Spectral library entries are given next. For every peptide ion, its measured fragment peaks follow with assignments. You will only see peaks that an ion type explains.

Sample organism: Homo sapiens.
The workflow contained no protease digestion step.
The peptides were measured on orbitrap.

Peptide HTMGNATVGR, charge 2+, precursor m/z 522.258
(74.061 3.4%) = Imm-T
(110.072 100.0%) = Imm-H
(112.088 3.3%) = Imm-R-NH3
(173.128 3.8%) = int. TV-CO
(175.121 14.9%) = y1+
(201.124 3.9%) = int. TV
(211.120 5.9%) = a2+
(221.104 3.6%) = b2-H2O+
(239.115 28.2%) = b2+
(503.294 3.2%) = y5+
(674.360 27.7%) = y7+
(805.400 66.0%) = y8+
(906.448 58.5%) = y9+
Estimated confidence: near certain, 99%

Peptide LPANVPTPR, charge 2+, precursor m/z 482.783
(70.064 39.5%) = Imm-P
(72.082 15.3%) = Imm-V
(74.061 14.6%) = Imm-T
(86.097 38.3%) = Imm-L/I
(141.102 10.5%) = int. PA-CO
(169.098 16.3%) = int. PA
(175.119 16.7%) = y1+
(183.150 14.2%) = a2+
(211.144 13.1%) = b2+
(276.168 8.3%) = y5-H2O++
(283.141 23.5%) = int. PAN
(382.209 17.8%) = int. PANV
(452.264 6.2%) = y4-H2O+
(470.274 88.5%) = y4+
(569.340 14.1%) = y5+
(683.384 39.8%) = y6+
(737.393 47.9%) = y7-NH3+
(754.421 52.6%) = y7+
(834.450 10.4%) = y8-NH3+
(851.473 100.0%) = y8+
Estimated confidence: near certain, 99%

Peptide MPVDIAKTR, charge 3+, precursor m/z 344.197
(72.081 25.8%) = Imm-V
(84.081 10.4%) = Imm-K-NH3
(86.097 100.0%) = Imm-L/I
(104.053 32.7%) = Imm-M
(175.120 7.9%) = y1+
(312.154 9.6%) = int. PVD
(475.301 12.1%) = y4+
(588.384 9.0%) = y5+
(703.413 26.1%) = y6+
(899.532 40.0%) = y8+
Estimated confidence: near certain, 99%

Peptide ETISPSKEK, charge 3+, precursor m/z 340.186
(74.061 10.5%) = y1++
(84.045 16.2%) = Imm-E-H2O
(84.082 16.0%) = Imm-K-NH3
(86.097 76.6%) = Imm-L/I
(102.056 4.7%) = a1+
(129.103 25.7%) = y1-H2O+
(130.086 4.1%) = y1-NH3+
(147.113 7.3%) = y1+
(157.097 10.8%) = int. SP-CO
(167.082 4.3%) = int. SP-H2O
(173.129 11.6%) = int. IS-CO
(183.113 7.4%) = int. IS-H2O
(185.092 20.3%) = int. SP
(201.124 11.1%) = int. IS
(213.087 4.9%) = b2-H2O+
(258.146 3.7%) = y2-H2O+
(276.156 4.4%) = y2+
(404.251 3.9%) = y3+
(442.230 4.3%) = int. PSKE
(473.269 3.5%) = y4-H2O+
(491.282 24.3%) = y4+
(570.323 19.0%) = y5-H2O+
(588.337 100.0%) = y5+
(675.369 72.6%) = y6+
Estimated confidence: near certain, 99%